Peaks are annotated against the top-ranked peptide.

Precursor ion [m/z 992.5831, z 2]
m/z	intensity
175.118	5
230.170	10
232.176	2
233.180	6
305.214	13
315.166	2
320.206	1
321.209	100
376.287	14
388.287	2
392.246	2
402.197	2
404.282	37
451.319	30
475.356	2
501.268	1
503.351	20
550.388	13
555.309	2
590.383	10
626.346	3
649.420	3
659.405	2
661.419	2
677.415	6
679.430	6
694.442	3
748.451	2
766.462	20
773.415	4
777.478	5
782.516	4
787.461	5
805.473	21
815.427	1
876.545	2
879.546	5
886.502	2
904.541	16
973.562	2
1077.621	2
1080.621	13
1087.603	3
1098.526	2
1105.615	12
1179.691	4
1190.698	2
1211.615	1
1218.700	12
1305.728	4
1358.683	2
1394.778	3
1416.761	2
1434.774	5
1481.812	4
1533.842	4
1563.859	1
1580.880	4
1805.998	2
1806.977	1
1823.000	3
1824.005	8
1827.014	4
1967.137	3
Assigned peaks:
451.319 → y1
550.388 → y2
679.430 → y3
766.462 → y4
879.546 → y5
1080.621 → y7
1179.691 → y8
1394.778 → y10
1481.812 → y11
1580.880 → y12
404.282 → b1
503.351 → b2
590.383 → b3
677.415 → b4
805.473 → b5
904.541 → b6
1105.615 → b8
1218.700 → b9
1305.728 → b10
1434.774 → b11
1533.842 → b12
661.419 → y3-H2O
748.451 → y4-H2O
1563.859 → y12-NH3
659.405 → b4-H2O
787.461 → b5-H2O
973.562 → b7-H2O
1087.603 → b8-H2O
1416.761 → b11-H2O
376.287 → a1
475.356 → a2
649.420 → a4
777.478 → a5
876.545 → a6
1077.621 → a8
1190.698 → a9
315.166 → internal-SQV
402.197 → internal-VSSQ
305.214 → intact tag
Best match: [TMTpro]-VVSSQVSNISEVK[TMTpro], 0.99
Modified residues: a TMTpro tag on the N-terminus and a TMTpro tag on K13
Elemental formula: C74[13C]14H152N18[15N]4O28
Error: +1.0 ppm
Cleavages seen: 11 of 12
Species: Mus musculus
Residues the ladder does not order: S7-N8

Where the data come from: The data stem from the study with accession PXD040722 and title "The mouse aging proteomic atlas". Origin (species): Mus musculus. Digestion enzyme: trypsin. The mass spectrometer was Orbitrap Fusion Lumos.